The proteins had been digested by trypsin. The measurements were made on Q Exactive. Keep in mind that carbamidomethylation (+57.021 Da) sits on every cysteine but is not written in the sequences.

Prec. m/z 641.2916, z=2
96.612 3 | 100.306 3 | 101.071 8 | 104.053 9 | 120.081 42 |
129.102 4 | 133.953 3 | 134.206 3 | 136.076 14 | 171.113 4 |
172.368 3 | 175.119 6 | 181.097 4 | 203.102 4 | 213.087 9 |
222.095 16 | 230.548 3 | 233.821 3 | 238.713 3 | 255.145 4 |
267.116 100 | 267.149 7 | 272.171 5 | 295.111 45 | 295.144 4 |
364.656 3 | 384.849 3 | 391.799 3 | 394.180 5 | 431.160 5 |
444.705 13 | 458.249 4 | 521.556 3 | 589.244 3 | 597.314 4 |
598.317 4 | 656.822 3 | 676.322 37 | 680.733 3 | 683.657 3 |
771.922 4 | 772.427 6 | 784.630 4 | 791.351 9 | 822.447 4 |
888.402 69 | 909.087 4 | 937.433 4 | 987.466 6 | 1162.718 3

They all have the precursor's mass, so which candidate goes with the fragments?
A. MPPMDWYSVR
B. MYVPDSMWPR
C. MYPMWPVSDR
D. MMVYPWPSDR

Choice B (MYVPDSMWPR).

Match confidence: 0.99
Peak labels:
267.116  a2
888.402  y7
295.111  b2
676.322  y5
136.076  Imm-Y
444.705  y7(2+)
791.351  y6
104.053  Imm-M
213.087  PD internal
987.466  y8
175.119  y1
394.180  b3
431.160  PDSM internal
272.171  y2
255.145  y2-NH3
458.249  y3